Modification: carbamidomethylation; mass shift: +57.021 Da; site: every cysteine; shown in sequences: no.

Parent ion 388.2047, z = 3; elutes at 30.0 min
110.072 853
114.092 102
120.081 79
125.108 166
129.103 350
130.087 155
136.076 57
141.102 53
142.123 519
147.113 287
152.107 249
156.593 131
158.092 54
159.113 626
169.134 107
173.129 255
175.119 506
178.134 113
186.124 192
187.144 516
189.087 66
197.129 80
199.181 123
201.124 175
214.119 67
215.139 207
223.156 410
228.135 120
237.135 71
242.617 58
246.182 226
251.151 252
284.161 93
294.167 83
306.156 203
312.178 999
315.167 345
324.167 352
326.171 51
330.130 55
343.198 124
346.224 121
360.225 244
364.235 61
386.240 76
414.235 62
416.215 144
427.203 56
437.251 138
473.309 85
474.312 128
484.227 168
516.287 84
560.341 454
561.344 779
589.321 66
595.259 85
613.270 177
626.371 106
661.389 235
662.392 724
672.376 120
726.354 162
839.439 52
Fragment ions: [(175.12, "y_1"), (312.18, "y_2"), (156.59, "y_2^2+"), (427.20, "y_3"), (484.23, "y_4"), (242.62, "y_4^2+"), (613.27, "y_5"), (726.35, "y_6"), (839.44, "y_7"), (326.17, "y_8^3+"), (324.17, "b_3"), (437.25, "b_4"), (158.09, "y_1-17"), (294.17, "y_2-18"), (595.26, "y_5-18"), (306.16, "b_3-18"), (159.11, "a_2"), (364.24, "internal HII"), (110.07, "imm. H")]
Assignment: SVHIIEGDHR 0.99
Modifications: none
Elemental formula: C49H79N17O16
Calculated mass: 1161.5891 Da
Mass error: +2.7 ppm
Explained intensity: 35%
Bonds covered: 8 of 9
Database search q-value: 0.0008
Peptide ends: one end was not made by the enzyme
Stretches of unproven order: S1-V2

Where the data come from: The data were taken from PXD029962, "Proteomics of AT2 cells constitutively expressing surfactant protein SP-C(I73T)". Organism(s): Mus musculus. The sample: strain: C57BL/6J; material: isolated lung alveolar type 2 cells; genotype: Sftpc I73T knock-in (I73T/CreERT). Enzyme used for proteolysis: trypsin. Fragmentation: HCD; instrument: Q Exactive HF.